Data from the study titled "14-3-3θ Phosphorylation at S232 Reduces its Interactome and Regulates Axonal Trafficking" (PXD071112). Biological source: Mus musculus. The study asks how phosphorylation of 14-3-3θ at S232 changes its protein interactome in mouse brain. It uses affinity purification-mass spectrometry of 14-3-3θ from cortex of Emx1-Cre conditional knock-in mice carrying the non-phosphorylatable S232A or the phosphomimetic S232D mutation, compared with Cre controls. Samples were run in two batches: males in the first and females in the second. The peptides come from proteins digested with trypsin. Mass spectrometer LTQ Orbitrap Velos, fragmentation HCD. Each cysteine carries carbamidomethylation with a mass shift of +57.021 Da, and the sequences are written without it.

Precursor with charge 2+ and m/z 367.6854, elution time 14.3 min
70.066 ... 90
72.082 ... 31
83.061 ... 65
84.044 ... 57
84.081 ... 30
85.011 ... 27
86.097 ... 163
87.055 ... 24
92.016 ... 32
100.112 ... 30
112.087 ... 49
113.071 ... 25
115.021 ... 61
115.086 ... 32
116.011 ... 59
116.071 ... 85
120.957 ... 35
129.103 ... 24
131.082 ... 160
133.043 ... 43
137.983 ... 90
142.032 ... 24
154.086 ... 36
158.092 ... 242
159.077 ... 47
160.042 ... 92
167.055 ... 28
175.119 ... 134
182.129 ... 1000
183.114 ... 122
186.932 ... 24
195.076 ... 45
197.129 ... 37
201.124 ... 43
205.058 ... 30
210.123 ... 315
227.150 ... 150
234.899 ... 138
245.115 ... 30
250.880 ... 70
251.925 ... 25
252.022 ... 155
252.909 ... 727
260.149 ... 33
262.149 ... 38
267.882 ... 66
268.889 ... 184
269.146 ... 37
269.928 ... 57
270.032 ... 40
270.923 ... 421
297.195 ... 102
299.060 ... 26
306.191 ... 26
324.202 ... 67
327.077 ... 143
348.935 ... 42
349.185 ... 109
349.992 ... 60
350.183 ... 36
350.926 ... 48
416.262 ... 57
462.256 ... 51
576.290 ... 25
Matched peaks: 175.119 = y_1 +R, 416.262 = y_4 +GAL, 576.290 = y_5 +C, 159.077 = b_2 +SA, 158.092 = y_1-17, 131.082 = a_2, 86.097 = immonium L/I, 112.087 = immonium R-17, 133.043 = immonium C(cam)
Rank 1: SACGALR (prob. 85%)
Elemental formula: C28H51N11O10S
Calculated mass: 733.3541 Da
Share of listed intensity explained: 14%
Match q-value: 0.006
Source protein: Catenin delta-2 (Ctnnd2, O35927)
Residues: 608-614
Species: Mus musculus
Observed mass: 733.356 Da
Stretches of unproven order: S1-A2, G4-L6